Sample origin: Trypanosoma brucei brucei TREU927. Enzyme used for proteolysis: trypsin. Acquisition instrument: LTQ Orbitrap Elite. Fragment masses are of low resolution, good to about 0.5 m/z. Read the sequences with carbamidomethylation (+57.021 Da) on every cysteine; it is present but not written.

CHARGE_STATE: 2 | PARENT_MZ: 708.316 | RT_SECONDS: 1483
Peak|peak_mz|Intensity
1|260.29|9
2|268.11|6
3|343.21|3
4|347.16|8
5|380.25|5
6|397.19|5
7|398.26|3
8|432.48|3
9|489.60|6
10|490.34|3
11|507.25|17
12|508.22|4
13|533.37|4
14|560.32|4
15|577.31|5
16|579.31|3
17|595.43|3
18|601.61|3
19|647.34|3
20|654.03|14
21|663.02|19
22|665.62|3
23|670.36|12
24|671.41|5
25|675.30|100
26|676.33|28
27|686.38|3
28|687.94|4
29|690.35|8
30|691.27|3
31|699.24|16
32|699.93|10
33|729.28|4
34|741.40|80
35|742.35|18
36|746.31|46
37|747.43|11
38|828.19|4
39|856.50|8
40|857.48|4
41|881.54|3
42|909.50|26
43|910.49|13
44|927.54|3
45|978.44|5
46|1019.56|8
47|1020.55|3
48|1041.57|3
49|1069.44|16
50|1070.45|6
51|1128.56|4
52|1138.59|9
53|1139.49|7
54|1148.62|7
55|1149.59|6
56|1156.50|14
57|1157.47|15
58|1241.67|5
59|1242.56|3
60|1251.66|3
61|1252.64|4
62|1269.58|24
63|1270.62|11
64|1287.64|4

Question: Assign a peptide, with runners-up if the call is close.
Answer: (-17.03)-QREYDAYCSLK
Confidence: 99%
Other possibilities: nothing close

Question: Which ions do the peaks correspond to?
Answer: y2 (260.29); b2 (268.11); y3 (347.16); b3-NH3 (380.25); b3 (397.19); y4-NH3 (490.34); y4 (507.25); y4 isotope (508.22); b4 (560.32); a5 (647.34); y5 (670.36); y5 isotope (671.41); b5 (675.30); b5 isotope (676.33); p-H2O++ (699.24); b6-NH3 (729.28); y6 (741.40); y6 isotope (742.35); b6 (746.31); b6 isotope (747.43); y7 (856.50); y7 isotope (857.48); b7 (909.50); b7 isotope (910.49); y8 (1019.56); y8 isotope (1020.55); b8 (1069.44); b8 isotope (1070.45); a9 (1128.56); b9-H2O (1138.59); y9 (1148.62); y9 isotope (1149.59); b9 (1156.50); b10-H2O (1251.66); b10-NH3 (1252.64); b10 (1269.58); b10 isotope (1270.62); y10-NH3 (1287.64)

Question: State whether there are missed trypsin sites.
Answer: Yes, 1: after R2.

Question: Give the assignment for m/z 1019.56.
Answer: m/z 1019.56 represents y8, namely the last 8 residues (YDAYCSLK), charge 1+.